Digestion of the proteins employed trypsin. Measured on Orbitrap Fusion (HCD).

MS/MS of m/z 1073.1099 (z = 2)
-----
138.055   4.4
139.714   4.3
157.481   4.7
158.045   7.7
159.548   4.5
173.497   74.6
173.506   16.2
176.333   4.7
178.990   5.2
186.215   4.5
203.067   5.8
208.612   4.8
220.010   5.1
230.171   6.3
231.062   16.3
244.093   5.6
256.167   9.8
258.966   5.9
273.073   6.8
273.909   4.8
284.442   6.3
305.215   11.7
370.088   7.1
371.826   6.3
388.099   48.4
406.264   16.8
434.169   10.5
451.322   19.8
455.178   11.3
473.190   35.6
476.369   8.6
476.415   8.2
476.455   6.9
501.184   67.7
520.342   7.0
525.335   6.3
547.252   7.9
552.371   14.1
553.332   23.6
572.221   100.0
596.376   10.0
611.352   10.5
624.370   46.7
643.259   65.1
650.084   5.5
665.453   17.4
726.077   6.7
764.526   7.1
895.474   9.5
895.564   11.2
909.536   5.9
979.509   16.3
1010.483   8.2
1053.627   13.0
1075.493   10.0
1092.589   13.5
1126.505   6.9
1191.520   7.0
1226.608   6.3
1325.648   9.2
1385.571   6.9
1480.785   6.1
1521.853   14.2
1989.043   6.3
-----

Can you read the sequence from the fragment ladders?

The precursor is at m/z 1073.1099, its charge is 2+, and its neutral mass is 2144.205 Da.

y ladder (C-terminus first), start = water + proton (19.018):
y1 451.322: +432.304 = K(+304.21)
y2 552.371: +101.049 = T
y3 665.453: +113.082 = L/I
y4 764.526: +99.073 = V
y5 895.564: +131.038 = M
y7 1053.627: +158.063 = maybe A + S, or G + T; order not shown
y ion 1521.853: +468.226 = unidentified residues
Intact peptide (MH+) less the final y ion: 623.36 = maybe R + Y, after taking off the terminal +304.21; order not shown

b ladder, starting at 1.007 for a proton, read from the N-terminus:
b1 406.264: +405.257 = T with the terminal +304.21
b2 553.332: +147.068 = F
b3 624.370: +71.038 = A
b ion 979.509: +355.139 = unidentified residues
b ion 1092.589: +113.080 = L/I
b ion 1480.785: +388.196 = unidentified residues
Subtracting water and the last b ion from MH+: 646.42 = unidentified residues

So far the sequence reads (+304.21)-TFA[355.139]L[158.063]MVLTK(+304.21), with masses in place of the unread parts. L is written for L/I.

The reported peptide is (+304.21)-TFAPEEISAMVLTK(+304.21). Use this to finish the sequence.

Gap 355.139 -> PEE (355.138)
Gap 158.063 -> SA (158.069)
Total: 2144.205 Da calculated, 2144.205 Da from the precursor.

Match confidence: high, 99%
Interpreted peaks: 305.22 = cleaved tag | 406.26 = b_1 | 451.32 = y_1 | 525.34 = a_2 | 552.37 = y_2 | 553.33 = b_2 | 596.38 = a_3 | 624.37 = b_3 | 665.45 = y_3 | 764.53 = y_4 | 895.56 = y_5 | 979.51 = b_6 | 1053.63 = y_7 | 1092.59 = b_7 | 1480.79 = b_11 | 1521.85 = y_11